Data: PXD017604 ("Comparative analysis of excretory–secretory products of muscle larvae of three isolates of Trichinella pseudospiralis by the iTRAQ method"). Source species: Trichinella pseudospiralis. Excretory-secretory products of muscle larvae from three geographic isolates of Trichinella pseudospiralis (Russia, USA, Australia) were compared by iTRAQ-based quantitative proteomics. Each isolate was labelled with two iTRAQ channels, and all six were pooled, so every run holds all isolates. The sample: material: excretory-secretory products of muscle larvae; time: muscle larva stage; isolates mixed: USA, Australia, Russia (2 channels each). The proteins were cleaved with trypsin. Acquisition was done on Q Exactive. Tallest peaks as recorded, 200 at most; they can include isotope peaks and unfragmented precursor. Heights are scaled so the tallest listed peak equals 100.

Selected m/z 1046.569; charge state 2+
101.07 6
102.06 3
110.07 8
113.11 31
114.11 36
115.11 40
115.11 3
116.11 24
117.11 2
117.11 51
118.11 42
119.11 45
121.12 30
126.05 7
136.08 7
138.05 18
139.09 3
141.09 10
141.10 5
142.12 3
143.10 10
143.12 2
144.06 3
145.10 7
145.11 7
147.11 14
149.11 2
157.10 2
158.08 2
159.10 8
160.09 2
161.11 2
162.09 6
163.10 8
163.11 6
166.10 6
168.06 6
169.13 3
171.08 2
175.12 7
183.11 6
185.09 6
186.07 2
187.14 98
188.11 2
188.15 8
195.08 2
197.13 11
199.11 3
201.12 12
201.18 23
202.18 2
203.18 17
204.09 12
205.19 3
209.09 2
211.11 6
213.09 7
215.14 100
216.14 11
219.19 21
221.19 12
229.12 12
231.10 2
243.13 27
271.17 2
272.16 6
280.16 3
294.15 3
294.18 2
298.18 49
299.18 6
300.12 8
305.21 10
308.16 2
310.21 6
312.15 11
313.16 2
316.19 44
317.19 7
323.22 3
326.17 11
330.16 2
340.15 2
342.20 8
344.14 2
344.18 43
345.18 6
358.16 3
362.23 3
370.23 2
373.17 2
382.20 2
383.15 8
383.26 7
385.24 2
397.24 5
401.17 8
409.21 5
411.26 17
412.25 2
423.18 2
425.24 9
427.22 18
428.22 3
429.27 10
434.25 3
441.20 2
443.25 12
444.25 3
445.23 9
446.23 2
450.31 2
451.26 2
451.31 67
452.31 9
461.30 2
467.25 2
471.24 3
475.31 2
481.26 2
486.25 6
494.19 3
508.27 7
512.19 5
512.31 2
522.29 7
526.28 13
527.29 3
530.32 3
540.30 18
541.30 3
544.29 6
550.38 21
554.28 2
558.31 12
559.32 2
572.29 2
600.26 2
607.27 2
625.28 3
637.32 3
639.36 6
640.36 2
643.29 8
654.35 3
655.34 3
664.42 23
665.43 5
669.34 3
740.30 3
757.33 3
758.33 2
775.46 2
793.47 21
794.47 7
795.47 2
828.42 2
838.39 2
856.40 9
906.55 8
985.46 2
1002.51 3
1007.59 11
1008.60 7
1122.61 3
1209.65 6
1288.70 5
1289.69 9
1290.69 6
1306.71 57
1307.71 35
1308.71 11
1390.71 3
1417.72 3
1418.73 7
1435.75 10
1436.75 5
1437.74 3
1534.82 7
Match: TITLEVEPSDTIENVK[iTRAQ8plex]
Probability correct: 0.99
Also possible: -
Modifications: an iTRAQ 8-plex tag on K16 | Theoretical neutral mass: 2091.1254 Da | Matched intensity: 71% | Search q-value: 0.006 | Measured neutral mass: 2091.123 Da
Annotation:
* 215.14 = b2
* 187.14 = a2
* 451.31 = y1
* 1306.71 = y9
* 117.11 = tag reporter
* 298.18 = b3-18
* 119.11 = tag reporter
* 316.19 = b3
* 344.18 = internal-TLE
* 118.11 = tag reporter
* 115.11 = tag reporter
* 114.11 = tag reporter
* 1307.71 = y9+i
* 113.11 = tag reporter
* 121.12 = tag reporter
* 243.13 = internal-LE
* 116.11 = tag reporter
* 664.42 = y3
* 793.47 = y4
* 550.38 = y2
* 540.30 = b5-18
* 411.26 = b4-18
* 443.25 = internal-TLEV
* 229.12 = internal-EV
* 558.31 = b5
* 201.12 = internal-EV-28
* 326.17 = internal-VEP
* 197.13 = b2-18
* 216.14 = b2+i
* 1308.71 = y9+2i
* 312.15 = internal-DTI-18
* 1007.59 = y6
* 1435.75 = y10
* 429.27 = b4
* 305.21 = whole tag
* 1289.69 = y9-17
* 452.31 = y1+i
* 300.12 = internal-PSD
* 188.15 = a2+i
* 906.55 = y5
* 401.17 = internal-PSDT
* 342.20 = internal-LEV
* 643.29 = internal-PSDTIE
* 1534.82 = y11
* 794.47 = y4+i
* 317.19 = b3+i
* 1008.60 = y6+i
* 1418.73 = y10-17
* 639.36 = b6-18
* 1290.69 = y9-17+i
* 345.18 = internal-TLE+i
* 299.18 = b3-18+i
* 185.09 = internal-PS
* 1209.65 = y8
* 211.11 = internal-EV-18
* 665.43 = y3+i
* 1436.75 = y10+i
* 1288.70 = y9-18
* 102.06 = Imm-E
* 1122.61 = y7
* 530.32 = a5
* 115.11 = tag reporter
* 541.30 = b5-18+i
* 471.24 = internal-LEVE
* 358.16 = internal-EVE
* 444.25 = internal-TLEV+i
* 1417.72 = y10-18
* 330.16 = internal-DTI
* 795.47 = y4+2i
* 117.11 = tag reporter
* 559.32 = b5+i
* 775.46 = y4-18
* 340.15 = internal-EVE-18
* 640.36 = b6-18+i
* 308.16 = internal-VEP-18
* 157.10 = internal-PS-28
* 313.16 = internal-DTI-18+i